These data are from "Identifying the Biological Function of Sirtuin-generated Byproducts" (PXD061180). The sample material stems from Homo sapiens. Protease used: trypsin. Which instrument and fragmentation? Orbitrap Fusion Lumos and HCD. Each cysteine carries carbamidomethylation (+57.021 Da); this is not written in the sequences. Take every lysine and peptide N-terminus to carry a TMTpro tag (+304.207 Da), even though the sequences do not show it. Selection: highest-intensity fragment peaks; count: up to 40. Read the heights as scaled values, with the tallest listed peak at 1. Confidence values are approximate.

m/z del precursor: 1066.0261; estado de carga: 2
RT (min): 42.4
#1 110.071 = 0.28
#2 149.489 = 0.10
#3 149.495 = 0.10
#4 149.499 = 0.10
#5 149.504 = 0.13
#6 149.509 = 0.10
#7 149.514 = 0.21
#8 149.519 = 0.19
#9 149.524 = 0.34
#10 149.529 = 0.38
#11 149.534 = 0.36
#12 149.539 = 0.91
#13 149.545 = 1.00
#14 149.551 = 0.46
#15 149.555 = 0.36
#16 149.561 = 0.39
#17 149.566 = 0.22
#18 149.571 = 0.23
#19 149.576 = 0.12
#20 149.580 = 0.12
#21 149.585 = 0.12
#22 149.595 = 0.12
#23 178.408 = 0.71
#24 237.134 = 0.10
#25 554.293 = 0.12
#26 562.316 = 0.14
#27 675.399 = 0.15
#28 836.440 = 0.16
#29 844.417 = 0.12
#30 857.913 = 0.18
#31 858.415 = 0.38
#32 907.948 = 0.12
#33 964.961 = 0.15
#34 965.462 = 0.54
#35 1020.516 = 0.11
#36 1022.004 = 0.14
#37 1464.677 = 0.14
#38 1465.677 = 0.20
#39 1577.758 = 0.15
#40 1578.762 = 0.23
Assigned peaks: 554.293 y5, 562.316 b3, 675.399 b4, 1020.516 b7, 1464.677 b12, 1577.758 b13, 857.913 b14++, 964.961 b16++, 110.071 H immonium, 1465.677 b12 13C, 1578.762 b13 13C
Match: GAEISEENSEGGLHVDLA (prob. 85%)
Modifications: only the fixed ones
Formula: C83[13C]7H144N22[15N]2O35
Theoretical neutral mass: 2130.0401 Da
Precursor mass error: -1.2 ppm
Matched intensity: 18%
From protein: Eukaryotic translation initiation factor 3 subunit M (EIF3M, Q7L2H7)
Protein positions: 26-43
Measured neutral mass: 2130.038 Da
Stretches of unproven order: G1-E3, S5-E7, N8-G12, V15-D16, L17-A18